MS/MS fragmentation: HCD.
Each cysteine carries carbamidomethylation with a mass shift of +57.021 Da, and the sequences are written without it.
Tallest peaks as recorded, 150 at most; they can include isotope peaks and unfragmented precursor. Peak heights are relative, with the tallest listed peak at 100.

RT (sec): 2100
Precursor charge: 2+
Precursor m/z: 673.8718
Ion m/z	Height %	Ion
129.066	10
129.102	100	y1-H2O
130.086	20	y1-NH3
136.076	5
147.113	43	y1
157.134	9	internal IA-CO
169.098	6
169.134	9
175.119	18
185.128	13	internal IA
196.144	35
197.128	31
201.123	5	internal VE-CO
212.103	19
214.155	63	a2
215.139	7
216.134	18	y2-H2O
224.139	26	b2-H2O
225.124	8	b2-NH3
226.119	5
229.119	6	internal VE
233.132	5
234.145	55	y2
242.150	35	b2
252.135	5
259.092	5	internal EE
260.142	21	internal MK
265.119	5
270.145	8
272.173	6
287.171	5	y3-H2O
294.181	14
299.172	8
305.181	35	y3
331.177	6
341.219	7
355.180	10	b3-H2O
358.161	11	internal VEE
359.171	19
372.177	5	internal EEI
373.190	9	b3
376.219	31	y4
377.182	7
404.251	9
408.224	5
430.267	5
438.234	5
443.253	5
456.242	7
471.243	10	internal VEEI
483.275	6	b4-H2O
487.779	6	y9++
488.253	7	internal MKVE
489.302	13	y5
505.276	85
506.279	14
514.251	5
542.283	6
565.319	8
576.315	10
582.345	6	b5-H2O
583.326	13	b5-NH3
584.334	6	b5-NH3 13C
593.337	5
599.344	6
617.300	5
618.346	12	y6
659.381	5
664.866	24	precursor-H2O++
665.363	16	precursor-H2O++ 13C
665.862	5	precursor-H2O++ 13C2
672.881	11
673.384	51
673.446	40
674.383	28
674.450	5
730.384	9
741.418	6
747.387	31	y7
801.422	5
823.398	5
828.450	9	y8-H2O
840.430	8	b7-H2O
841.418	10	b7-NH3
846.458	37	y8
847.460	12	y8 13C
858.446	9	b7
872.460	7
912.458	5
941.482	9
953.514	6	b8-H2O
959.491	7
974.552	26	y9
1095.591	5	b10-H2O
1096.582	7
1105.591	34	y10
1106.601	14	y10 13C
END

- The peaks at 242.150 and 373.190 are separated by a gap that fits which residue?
  The gap amounts to 131.040; the matching residue is methionine (M) at residue mass 131.040.

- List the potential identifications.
  QIMKVEEIAASK, probability 99%

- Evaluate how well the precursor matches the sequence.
  A theoretical m/z of 673.8710 puts the error at +1.1 ppm.

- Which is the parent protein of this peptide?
  Large ribosomal subunit protein eL20 (RPL18A, Q02543), residues 125 to 136.